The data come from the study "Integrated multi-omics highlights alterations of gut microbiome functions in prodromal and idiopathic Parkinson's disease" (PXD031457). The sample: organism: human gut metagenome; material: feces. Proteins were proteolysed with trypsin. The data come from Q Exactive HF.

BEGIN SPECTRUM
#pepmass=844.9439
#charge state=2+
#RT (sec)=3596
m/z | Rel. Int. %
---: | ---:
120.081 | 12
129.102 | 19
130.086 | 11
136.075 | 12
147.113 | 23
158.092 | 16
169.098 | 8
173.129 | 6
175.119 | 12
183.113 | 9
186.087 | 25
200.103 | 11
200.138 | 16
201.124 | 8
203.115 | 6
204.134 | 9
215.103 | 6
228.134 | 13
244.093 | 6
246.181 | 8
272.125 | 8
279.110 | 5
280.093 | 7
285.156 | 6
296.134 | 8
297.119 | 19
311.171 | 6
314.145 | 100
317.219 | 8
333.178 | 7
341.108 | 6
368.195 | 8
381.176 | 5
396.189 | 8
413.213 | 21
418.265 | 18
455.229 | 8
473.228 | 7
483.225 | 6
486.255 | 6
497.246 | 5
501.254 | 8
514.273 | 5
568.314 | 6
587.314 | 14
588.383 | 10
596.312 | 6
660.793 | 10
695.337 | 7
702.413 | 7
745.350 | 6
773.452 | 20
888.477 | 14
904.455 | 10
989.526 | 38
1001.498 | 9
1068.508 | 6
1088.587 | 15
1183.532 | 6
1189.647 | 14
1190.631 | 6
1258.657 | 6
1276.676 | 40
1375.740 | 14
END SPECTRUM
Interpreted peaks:
147.113 y1 +K
246.181 y2 +V
317.219 y3 +A
418.265 y4 +T
702.413 y7 +NGL
773.452 y8 +A
888.477 y9 +D
989.526 y10 +T
1088.587 y11 +V
1189.647 y12 +T
1276.676 y13 +S
1375.740 y14 +V
186.087 b2 +NA
314.145 b3 +Q
413.213 b4 +V
129.102 y1-18
130.086 y1-17
486.255 y10-18(2+)
1258.657 y13-18
296.134 b3-18
297.119 b3-17
396.189 b4-17
158.092 a2
173.129 int(TV-28)
183.113 int(TV-18)
200.103 int(AQ)
200.138 int(QV-28)
201.124 int(TV)
228.134 int(QV)
285.156 int(NGL)
What it could be: {"NAQVSTVTDANGLTAVK": "99%"}
Modified residues: none
Formula: C70H121N21O27
Share of listed intensity explained: 67%
Backbone bonds with an ion: 13 of 16
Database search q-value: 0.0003
Order not fixed by the main ion series: N1-A2, N11-L13